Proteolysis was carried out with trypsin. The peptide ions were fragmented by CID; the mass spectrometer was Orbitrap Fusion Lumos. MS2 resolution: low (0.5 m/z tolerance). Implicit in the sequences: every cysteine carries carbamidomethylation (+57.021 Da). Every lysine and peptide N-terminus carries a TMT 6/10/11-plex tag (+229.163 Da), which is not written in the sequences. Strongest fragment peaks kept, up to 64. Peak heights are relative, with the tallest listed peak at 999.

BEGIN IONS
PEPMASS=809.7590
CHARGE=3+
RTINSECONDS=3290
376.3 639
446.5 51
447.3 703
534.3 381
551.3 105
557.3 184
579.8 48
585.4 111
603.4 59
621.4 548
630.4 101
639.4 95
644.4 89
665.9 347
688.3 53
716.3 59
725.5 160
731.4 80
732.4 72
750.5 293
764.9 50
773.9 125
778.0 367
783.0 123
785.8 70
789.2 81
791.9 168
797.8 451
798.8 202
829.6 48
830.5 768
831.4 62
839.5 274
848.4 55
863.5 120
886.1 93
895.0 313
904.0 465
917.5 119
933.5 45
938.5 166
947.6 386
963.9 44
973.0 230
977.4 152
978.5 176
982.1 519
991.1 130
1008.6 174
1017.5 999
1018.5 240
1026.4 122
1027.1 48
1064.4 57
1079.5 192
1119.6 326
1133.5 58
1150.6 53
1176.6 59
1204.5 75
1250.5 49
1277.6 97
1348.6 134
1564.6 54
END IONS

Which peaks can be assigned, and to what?
376.3 y1, 447.3 y2, 534.3 y3, 621.4 y4, 750.5 y5, 863.5 y6, 978.5 y7, 1079.5 y8, 1150.6 y9, 557.3 b3, 644.4 b4, 731.4 b5, 830.5 b6, 917.5 b7, 1119.6 b9, 1176.6 b10, 1277.6 b11, 639.4 b11++, 1348.6 b12, 725.5 b13++, 1564.6 b14, 783.0 b14++, 839.5 b15++, 904.0 b16++, 947.6 b17++, 991.1 b18++, 1026.4 b19++, 603.4 y4-H2O, 579.8 b10-H2O++, 630.4 b11-H2O++, 665.9 b12-H2O++, 716.3 b13-H2O++, 773.9 b14-H2O++, 895.0 b16-H2O++, 938.5 b17-H2O++, 982.1 b18-H2O++, 1017.5 b19-H2O++, 831.4 b6 isotope

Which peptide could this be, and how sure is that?
1) NNVSSVSTTGTATDLESSAK (prob. 0.99)

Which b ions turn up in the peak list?
b3, b4, b5, b6, b7, b9, b10, b11, b12, b13, b14, b15, b16, b17, b18 and b19.

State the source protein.
Histone-lysine N-methyltransferase 2A (KMT2A, Q03164), residues 2222 to 2241.